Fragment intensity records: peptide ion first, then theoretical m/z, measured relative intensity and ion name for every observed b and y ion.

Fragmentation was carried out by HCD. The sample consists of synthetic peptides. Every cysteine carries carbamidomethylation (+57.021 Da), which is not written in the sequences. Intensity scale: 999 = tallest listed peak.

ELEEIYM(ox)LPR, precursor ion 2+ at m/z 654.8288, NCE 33
175.119	257	y1
243.134	371	b2
272.172	402	y2
348.181	65	y5^2
372.177	159	b3
385.256	229	y3
404.723	25	y6^2
501.219	91	b4
532.291	270	y4
695.354	999	y5
808.439	448	y6
937.481	414	y7
1066.524	371	y8

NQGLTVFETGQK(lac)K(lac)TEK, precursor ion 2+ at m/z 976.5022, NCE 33
147.113	189	y1
243.109	999	b2
300.130	754	b3
377.203	181	y3
413.214	88	b4
514.262	81	b5
577.319	452	y4
777.435	284	y5
962.515	435	y7
1063.563	443	y8
1192.606	356	y9
1339.674	793	y10
1438.742	267	y11
1539.790	482	y12
1709.896	119	y14

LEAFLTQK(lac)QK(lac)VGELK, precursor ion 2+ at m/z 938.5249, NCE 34
147.113	278	y1
243.134	999	b2
260.197	350	y2
314.171	957	b3
389.239	54	y3
446.261	788	y4
461.239	246	b4
545.329	498	y5
574.324	32	b5
601.343	44	y9^2
675.371	24	b6
745.445	417	y6
803.430	34	b7
873.504	305	y7
1003.546	37	b8
1073.620	580	y8
1201.679	356	y9
1302.726	997	y10
1415.810	390	y11
1562.879	102	y12
1633.916	81	y13

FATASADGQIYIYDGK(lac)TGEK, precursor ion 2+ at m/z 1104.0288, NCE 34
147.113	135	y1
219.113	423	b2
276.155	39	y2
320.160	248	b3
333.177	229	y3
391.198	87	b4
434.225	594	y4
478.230	37	b5
549.267	46	b6
634.341	117	y5
664.294	65	b7
691.362	912	y6
806.389	452	y7
849.374	76	b9
962.458	57	b10
969.452	999	y8
1082.536	466	y9
1245.600	755	y10
1358.684	369	y11
1486.742	48	y12
1543.764	224	y13
1658.791	154	y14
1729.828	54	y15
1816.860	70	y16

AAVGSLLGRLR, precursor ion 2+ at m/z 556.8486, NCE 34
143.081	918	b2
175.119	277	y1
242.150	30	b3
288.203	122	y2
299.171	22	b4
386.203	44	b5
499.287	54	b6
612.372	27	b7
970.616	999	y9

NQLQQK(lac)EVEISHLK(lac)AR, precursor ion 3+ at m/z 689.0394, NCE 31
175.119	183	y1
243.109	999	b2
246.156	53	y2
348.711	17	y5^2
356.193	47	b3
392.227	16	y6^2
446.272	39	y3
448.769	21	y7^2
484.251	23	b4
513.291	27	y8^2
520.772	2	b8^2
559.356	78	y4
562.825	35	y9^2
627.346	42	y10^2
685.352	11	b11^2
696.415	46	y5
727.404	46	y11^2
783.447	197	y6
791.433	27	y12^2
810.423	7	b13^2
855.463	32	y13^2
896.531	79	y7
912.005	51	y14^2
941.469	2	b7
1025.574	118	y8
1124.642	39	y9
1253.685	55	y10
1282.664	3	b10
1453.801	18	y11
1581.859	6	y12

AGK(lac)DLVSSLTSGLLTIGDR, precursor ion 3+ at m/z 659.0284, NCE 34
129.066	32	b2
174.087	7	y3^2
175.119	326	y1
290.146	56	y2
328.684	45	b6^2
329.182	248	b3
337.695	9	y6^2
347.167	359	y3
372.200	25	b7^2
415.716	8	b8^2
444.209	176	b4
460.251	371	y4
522.782	55	b10^2
557.293	291	b5
561.299	999	y5
651.351	19	b13^2
656.361	251	b6
674.383	743	y6
743.393	47	b7
787.467	216	y7
830.425	93	b8
844.489	532	y8
931.521	613	y9
943.509	34	b9
1032.568	497	y10
1044.557	15	b10
1145.652	27	y11
1188.611	36	b12
1232.684	18	y12
1301.695	49	b13
1319.717	29	y13

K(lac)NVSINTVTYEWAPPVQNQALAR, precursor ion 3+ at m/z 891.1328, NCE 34
175.119	83	y1
246.156	26	y2
315.166	116	b2
359.240	21	y3
414.235	98	b3
415.224	22	b7^2
430.277	35	y4
498.783	94	y9^2
501.267	23	b4
515.282	56	b9^2
547.309	474	y10^2
558.336	26	y5
614.351	38	b5
672.379	56	y6
728.394	39	b6
800.437	103	y7
829.441	48	b7
899.506	57	y8
928.510	25	b8
996.559	206	y9
1029.557	21	b9
1093.611	999	y10
1164.648	116	y11
1321.663	18	b11
1350.728	70	y12

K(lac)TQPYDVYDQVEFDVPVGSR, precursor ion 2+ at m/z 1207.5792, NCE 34
175.119	219	y1
262.151	27	y2
302.171	215	b2
319.172	156	y3
418.241	32	y4
430.230	280	b3
515.294	999	y5
527.282	21	b4
614.362	839	y6
729.389	129	y7
805.373	34	b6
843.388	18	b13^2
876.457	208	y8
904.441	37	b7
1005.500	329	y9
1048.497	116	b17^2
1104.568	174	y10
1182.531	29	b9
1232.627	226	y11
1347.654	203	y12
1510.717	374	y13
1609.786	131	y14
1724.813	115	y15
1887.876	28	y16
1984.929	159	y17

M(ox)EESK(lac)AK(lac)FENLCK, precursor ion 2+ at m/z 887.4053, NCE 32
147.113	167	y1
277.085	999	b2
406.128	847	b3
493.160	95	b4
505.752	54	y7^2
556.252	31	b8^2
620.774	24	b9^2
663.313	13	y5
693.276	145	b5
734.337	23	b11^2
764.313	125	b6
964.429	26	b7
1111.498	17	b8
1467.667	17	b11

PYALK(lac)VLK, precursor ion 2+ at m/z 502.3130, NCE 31
147.113	505	y1
260.197	467	y2
261.123	451	b2
323.184	187	b5^2
332.160	280	b3
359.265	145	y3
372.718	27	b6^2
429.260	43	b7^2
445.245	178	b4
453.787	45	y7^2
559.381	155	y4
645.361	232	b5
672.465	241	y5
743.503	999	y6
744.429	85	b6
906.566	909	y7

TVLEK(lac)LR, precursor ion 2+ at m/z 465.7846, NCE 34
175.119	999	y1
201.123	980	b2
288.203	452	y2
314.207	69	b3
443.250	46	b4
488.319	565	y3
617.362	560	y4
730.446	369	y5